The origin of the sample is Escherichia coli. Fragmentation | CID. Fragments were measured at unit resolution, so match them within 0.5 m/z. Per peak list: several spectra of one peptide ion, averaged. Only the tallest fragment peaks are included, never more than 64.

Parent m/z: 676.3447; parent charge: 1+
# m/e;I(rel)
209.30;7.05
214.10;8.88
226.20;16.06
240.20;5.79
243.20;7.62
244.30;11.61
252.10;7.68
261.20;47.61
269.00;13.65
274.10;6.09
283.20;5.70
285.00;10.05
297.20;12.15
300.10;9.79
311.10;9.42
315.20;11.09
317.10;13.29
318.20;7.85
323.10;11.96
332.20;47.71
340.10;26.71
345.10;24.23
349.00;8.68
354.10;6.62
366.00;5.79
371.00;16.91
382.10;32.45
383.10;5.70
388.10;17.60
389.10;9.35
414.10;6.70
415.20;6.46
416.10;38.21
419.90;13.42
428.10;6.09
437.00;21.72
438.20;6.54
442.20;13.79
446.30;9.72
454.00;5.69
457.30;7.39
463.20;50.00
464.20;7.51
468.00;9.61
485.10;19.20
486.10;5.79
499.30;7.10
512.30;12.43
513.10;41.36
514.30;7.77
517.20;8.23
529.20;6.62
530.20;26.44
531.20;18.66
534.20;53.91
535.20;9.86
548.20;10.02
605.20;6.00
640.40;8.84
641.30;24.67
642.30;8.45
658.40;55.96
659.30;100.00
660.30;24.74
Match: AAAMANK
Reliability: 0.99
Modifications: none; Monoisotopic mass: 675.3374 Da; Protein match: Aspartate ammonia-lyase (aspA, P0AC38); Location: 57-63
Matched peaks: 261.20 y2, 332.20 y3, 463.20 y4, 534.20 y5, 214.10 b3, 345.10 b4, 416.10 b5, 530.20 b6, 317.10 a4, 658.40 parent-H2O, 659.30 parent-NH3, 464.20 y4 iso1, 535.20 y5 iso1